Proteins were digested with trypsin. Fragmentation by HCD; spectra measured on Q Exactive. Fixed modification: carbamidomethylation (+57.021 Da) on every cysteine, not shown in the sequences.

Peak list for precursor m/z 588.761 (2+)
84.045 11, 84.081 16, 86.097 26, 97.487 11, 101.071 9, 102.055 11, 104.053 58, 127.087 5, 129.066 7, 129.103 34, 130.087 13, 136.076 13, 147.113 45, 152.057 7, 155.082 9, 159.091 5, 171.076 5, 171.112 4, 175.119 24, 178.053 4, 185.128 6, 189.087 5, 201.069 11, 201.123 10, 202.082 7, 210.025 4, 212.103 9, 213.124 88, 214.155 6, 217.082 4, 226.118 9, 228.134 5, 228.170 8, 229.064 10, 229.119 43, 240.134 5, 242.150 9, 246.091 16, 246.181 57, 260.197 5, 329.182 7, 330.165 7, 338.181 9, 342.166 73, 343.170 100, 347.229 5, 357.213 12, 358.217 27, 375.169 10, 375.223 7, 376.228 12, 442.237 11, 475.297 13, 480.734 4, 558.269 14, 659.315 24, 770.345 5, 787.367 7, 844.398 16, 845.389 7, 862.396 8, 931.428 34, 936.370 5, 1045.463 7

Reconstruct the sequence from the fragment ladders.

Precursor record: m/z 588.761 | charge 2+ | neutral mass 1175.507 Da.

y series | from C-terminus | start H2O + H+ (19.018):
y1 175.119: +156.101 = R
y2 338.181: +163.062 = Y
y4 558.269: +220.088 = a gap that fits G + Y (order open)
y5 659.315: +101.046 = T
y6 787.367: +128.052 = Q
y7 844.398: +57.031 = G
y8 931.428: +87.030 = S
y9 1045.463: +114.035 = N
Last y ion to MH+: 131.05 = M

That gives MNSGQT<220.088>YR; these steps do not settle the rest.

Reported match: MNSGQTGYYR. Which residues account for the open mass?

220.088 Da is GY, whose residues add up to 220.085.
Its calculated mass is 1175.503 Da, and the precursor gives 1175.507.

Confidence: confident, 99%
Ion assignments: 84.05: immonium Q-NH3; 101.07: immonium Q; 104.05: immonium M; 136.08: immonium Y; 175.12: y1+; 229.06: b2-NH3+; 246.09: b2+; 330.17: y5++; 338.18: y2+; 558.27: y4+; 659.32: y5+; 770.35: y6-NH3+; 787.37: y6+; 844.40: y7+; 931.43: y8+; 1045.46: y9+